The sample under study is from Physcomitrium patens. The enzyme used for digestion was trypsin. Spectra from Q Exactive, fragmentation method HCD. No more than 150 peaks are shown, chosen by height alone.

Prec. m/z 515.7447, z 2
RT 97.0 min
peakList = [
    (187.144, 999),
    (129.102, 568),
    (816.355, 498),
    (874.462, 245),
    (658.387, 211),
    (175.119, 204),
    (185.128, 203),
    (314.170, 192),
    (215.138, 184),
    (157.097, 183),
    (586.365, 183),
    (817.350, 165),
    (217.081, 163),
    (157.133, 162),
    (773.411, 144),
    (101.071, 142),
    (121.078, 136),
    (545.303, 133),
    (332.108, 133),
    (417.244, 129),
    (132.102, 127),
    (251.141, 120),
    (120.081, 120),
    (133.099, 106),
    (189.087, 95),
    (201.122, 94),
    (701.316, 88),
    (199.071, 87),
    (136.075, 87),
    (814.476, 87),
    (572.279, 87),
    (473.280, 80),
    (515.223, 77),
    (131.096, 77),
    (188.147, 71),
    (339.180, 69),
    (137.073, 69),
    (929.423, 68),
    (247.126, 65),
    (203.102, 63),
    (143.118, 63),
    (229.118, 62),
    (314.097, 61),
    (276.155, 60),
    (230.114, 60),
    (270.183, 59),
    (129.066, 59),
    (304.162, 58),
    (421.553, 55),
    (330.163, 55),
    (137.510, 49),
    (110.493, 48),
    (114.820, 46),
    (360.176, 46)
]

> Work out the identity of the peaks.
y1+ +R (175.12); y4+ +FYS (572.28); y5+ +E (701.32); y6+ +D (816.36); y7+ +L (929.42); b2+ +TL (215.14); b3+ +D (330.16); a2+ (187.14); imm. F (120.08); imm. Y (136.08); a2+ isotope (188.15)

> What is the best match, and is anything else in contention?
TLDEFYSR - 99%
Likely also present: GVTDLQLER [z=2] - b2+ (157.10); y2+ (304.16); y3+ (417.24); y4+ (545.30); y5+ (658.39); y6+ (773.41); y7+ (874.46)